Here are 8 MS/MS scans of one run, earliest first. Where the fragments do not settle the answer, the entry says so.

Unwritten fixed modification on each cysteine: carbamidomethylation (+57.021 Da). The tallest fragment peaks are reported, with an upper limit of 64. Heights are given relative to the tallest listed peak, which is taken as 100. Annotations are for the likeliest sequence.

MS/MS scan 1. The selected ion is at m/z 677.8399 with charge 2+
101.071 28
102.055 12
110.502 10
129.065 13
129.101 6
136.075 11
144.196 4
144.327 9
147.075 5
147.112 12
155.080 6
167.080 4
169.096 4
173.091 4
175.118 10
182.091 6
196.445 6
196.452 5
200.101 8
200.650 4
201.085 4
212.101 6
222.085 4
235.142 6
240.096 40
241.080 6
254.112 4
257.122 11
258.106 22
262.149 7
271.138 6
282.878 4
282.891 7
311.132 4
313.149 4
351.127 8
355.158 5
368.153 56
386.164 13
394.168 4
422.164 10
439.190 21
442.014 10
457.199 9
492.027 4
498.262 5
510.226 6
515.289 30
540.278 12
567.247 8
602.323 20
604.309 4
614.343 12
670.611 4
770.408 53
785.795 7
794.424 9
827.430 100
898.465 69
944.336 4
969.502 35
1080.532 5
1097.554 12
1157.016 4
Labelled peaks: nothing assigned
First choice: no reliable match

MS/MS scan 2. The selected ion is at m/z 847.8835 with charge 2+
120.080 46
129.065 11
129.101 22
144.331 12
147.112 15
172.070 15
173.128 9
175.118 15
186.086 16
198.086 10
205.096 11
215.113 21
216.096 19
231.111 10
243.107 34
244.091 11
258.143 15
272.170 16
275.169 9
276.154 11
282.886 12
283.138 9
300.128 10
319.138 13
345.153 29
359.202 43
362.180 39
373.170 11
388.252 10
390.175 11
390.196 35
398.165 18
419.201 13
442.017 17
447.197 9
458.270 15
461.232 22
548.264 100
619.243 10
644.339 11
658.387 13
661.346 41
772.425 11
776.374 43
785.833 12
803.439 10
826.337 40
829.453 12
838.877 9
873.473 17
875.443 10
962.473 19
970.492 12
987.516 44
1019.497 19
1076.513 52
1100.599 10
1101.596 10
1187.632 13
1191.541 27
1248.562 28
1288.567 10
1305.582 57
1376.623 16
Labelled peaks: nothing assigned
First choice: none found
Several fragments fit a peptide of similar m/z: TNSGSHGNAPANDESINTNSLVSPR (3+), giving 175.12 (y1) | 216.10 (b2) | 272.17 (y2) | 359.20 (y3) | 458.27 (y4) | 658.39 (y6) | 873.47 (y8) | 987.52 (y9) | 1100.60 (y10) | 1187.63 (y11)

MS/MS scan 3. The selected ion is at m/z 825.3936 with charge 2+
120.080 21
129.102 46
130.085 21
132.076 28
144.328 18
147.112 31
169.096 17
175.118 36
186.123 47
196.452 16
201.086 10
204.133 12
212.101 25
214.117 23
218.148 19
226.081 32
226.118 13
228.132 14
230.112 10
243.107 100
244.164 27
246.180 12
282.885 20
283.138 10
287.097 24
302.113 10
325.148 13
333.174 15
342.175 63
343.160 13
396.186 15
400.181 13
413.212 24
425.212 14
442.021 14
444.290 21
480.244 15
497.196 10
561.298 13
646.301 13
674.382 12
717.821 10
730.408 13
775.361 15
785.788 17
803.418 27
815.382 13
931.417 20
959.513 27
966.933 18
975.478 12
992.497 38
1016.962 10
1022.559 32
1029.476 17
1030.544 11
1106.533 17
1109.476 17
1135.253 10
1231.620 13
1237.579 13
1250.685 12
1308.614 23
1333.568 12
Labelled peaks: nothing assigned
First choice: no confident match

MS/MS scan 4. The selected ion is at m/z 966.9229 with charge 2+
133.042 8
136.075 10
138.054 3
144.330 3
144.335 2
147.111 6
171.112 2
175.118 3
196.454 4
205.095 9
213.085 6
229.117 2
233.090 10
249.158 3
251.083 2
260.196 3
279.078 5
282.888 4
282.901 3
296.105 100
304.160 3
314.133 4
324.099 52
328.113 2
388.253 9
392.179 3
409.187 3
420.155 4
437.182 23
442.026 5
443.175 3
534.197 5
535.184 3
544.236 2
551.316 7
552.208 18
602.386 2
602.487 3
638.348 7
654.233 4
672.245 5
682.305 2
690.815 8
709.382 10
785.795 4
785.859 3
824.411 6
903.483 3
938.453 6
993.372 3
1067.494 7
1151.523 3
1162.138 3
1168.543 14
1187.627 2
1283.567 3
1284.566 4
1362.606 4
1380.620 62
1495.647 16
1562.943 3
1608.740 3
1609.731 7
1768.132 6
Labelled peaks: nothing assigned
First choice: no reliable match

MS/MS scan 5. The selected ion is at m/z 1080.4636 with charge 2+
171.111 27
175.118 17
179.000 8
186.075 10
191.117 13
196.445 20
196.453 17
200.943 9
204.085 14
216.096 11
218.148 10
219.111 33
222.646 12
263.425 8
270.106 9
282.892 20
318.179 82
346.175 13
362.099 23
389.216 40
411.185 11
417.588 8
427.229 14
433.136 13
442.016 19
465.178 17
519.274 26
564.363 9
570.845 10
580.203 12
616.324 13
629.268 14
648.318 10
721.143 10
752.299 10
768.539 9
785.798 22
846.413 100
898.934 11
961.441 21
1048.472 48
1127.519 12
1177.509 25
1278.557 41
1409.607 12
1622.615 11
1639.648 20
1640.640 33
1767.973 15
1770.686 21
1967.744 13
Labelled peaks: nothing assigned
First choice: no reliable match

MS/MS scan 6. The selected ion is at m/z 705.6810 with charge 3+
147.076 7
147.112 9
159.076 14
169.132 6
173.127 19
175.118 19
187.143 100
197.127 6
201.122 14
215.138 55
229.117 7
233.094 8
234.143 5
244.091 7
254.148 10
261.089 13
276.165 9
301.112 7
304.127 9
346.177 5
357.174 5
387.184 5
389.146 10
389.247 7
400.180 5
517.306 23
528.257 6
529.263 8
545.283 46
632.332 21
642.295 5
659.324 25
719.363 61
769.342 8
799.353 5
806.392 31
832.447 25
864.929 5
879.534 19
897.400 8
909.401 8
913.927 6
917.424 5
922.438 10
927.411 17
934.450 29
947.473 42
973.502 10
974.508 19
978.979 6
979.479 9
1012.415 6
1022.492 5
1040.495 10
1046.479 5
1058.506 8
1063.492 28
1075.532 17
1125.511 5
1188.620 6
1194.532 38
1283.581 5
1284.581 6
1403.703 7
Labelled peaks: nothing assigned
First choice: unknown
Several fragments fit a peptide of similar m/z: TIMEQFNPCLR (2+), giving 175.12 (y1) | 215.14 (b2) | 346.18 (b3) | 545.28 (y4) | 659.32 (y5) | 1063.49 (y8) | 1194.53 (y9)

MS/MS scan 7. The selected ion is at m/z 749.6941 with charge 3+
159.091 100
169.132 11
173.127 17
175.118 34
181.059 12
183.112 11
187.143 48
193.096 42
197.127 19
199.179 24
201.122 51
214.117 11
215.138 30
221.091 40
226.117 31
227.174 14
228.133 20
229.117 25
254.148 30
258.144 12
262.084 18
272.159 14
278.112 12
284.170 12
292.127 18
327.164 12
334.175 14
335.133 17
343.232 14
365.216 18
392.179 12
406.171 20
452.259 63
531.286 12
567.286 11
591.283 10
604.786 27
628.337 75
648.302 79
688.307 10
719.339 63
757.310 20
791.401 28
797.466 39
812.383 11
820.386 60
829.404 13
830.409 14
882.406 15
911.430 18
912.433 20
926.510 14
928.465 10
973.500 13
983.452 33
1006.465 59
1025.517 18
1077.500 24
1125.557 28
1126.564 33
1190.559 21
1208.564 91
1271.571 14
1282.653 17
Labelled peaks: nothing assigned
First choice: no peptide assigned
Several fragments fit a peptide of similar m/z: VNSNLETAVQLAWTAGSNNTR (3+), giving 175.12 (y1) | 214.12 (b2) | 591.28 (y5) | 648.30 (y6) | 719.34 (y7) | 820.39 (y8) | 829.40 (b8) | 1006.47 (y9) | 1077.50 (y10)

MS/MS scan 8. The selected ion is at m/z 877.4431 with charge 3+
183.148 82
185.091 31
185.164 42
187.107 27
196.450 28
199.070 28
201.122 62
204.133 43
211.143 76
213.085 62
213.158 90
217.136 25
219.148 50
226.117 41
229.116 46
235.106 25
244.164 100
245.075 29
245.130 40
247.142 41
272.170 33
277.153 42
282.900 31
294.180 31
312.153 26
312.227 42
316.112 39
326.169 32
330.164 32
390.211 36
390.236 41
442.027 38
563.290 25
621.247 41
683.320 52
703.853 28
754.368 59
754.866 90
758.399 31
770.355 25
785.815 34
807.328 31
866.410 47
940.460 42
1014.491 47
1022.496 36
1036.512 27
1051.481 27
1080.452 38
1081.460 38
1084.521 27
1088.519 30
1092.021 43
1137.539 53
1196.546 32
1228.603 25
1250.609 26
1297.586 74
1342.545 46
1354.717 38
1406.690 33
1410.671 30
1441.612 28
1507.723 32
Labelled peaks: nothing assigned
First choice: unknown

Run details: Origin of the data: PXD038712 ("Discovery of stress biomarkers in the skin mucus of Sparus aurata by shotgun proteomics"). Derived from Sparus aurata. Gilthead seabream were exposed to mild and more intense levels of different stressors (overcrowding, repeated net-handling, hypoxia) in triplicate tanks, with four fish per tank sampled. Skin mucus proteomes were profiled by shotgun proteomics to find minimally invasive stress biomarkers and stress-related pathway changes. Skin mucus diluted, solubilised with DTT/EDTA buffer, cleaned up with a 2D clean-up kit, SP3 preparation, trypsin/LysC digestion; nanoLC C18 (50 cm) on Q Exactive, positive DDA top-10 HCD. Conditions of this sample: material: skin mucus; treatment: hypoxia. Proteins were cut into peptides with trypsin. Acquisition instrument: Q Exactive.